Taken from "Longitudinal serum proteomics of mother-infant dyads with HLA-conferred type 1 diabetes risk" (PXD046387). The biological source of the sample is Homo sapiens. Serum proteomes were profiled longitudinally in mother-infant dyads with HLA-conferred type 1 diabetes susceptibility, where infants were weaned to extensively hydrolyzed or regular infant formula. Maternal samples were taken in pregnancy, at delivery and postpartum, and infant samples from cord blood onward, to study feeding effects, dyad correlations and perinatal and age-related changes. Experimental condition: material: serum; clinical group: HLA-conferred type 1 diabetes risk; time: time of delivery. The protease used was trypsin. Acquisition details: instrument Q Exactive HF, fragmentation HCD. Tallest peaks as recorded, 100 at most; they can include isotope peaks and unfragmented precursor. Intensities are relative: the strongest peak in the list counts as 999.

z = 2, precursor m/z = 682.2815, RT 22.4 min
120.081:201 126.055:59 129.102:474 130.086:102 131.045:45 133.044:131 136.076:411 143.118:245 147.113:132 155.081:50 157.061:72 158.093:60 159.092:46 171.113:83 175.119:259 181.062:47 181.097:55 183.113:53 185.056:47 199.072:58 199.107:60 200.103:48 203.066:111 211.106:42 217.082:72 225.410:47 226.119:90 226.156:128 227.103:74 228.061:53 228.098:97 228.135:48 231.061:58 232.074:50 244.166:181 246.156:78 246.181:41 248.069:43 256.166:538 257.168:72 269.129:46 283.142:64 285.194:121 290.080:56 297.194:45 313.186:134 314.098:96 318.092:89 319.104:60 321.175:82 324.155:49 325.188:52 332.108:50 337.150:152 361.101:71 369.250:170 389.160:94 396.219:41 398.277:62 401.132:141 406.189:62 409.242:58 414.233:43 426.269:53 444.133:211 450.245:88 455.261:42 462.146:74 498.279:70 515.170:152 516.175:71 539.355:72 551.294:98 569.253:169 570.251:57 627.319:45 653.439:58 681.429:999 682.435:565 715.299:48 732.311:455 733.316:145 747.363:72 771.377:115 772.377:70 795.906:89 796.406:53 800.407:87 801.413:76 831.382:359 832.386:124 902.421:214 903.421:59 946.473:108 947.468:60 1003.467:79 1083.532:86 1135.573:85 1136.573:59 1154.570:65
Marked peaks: y1 at 175.119 | y2 at 246.156 | y3 at 406.189 | y4 at 569.253 | y5 at 732.311 | y6 at 831.382 | y7 at 902.421 | y8 at 1003.467 | b1 at 131.045 | b3 at 361.101 | b4 at 462.146 | y1-NH3 at 158.093 | y3-NH3 at 389.160 | y5-NH3 at 715.299 | b2-H2O at 228.061 | b4-H2O at 444.133 | b5-H2O at 515.170 | internal DDT-H2O at 314.098 | internal DDT at 332.108 | imm C(cam) at 133.044 | imm Y at 136.076 | b5-H2O isotope at 516.175 | y4 isotope at 570.251 | y5 isotope at 733.316 | y6 isotope at 832.386 | y7 isotope at 903.421
Candidates, best first:
1) [+43.0058]-SDDTAVYYC[+57.0215]AR, high
Modifications: carbamylation on the N-terminus and carbamidomethylation on C9 | Chemical formula: C56H82N16O22S | Mass error: -1.9 ppm | Matched intensity: 31% | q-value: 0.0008 | Measured neutral mass: 1362.548 Da | Order taken from the database: none